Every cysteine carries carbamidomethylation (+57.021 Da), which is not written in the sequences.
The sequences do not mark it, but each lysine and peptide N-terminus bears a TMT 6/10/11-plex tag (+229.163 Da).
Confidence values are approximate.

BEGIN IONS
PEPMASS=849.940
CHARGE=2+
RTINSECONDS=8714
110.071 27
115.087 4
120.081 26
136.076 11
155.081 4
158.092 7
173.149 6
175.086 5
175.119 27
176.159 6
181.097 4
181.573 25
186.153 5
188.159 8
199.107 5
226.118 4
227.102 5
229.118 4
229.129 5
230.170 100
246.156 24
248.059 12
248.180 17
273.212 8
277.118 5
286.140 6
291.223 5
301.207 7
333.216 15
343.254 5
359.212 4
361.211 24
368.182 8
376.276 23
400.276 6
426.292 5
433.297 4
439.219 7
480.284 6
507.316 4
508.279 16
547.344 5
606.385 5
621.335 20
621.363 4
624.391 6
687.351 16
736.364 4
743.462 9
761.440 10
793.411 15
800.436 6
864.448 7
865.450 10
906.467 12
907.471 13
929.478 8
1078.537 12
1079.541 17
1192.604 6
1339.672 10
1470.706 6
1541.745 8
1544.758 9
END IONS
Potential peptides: {"MFLGDAVDVFEAR": "very high"}
Mods: only the fixed ones; Calculated mass: 1697.8650 Da; Intensity explained: 48%; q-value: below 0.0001; Neutral mass: 1697.865 Da
Peak labels:
175.12: y1 +R
246.16: y2 +A
621.34: y5 +VFE
736.36: y6 +D
906.47: y8 +AV
361.21: b1 +M
508.28: b2 +F
621.36: b3 +L
793.41: b5 +GD
864.45: b6 +A
1078.54: b8 +VD
158.09: y1-17
229.13: y2-17
333.22: a1
480.28: a2
286.14: internal LGD
120.08: F immonium
230.17: tag ion
907.47: y8 M+1

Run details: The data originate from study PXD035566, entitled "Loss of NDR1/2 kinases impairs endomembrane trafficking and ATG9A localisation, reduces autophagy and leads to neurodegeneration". In terms of species, the sample is from Mus musculus. Sample conditions: strain: C57BL/6J background; material: hippocampus; time: postnatal day 20; extract: total proteome (phospho-enrichment flow-through), high-pH reversed-phase fraction; tmt mix: 5 control and 5 Ndr1/2 double knockout hippocampi; fraction: high-pH fraction 4. The protease used was trypsin. Fragmentation was carried out by HCD, with Orbitrap Eclipse as the instrument.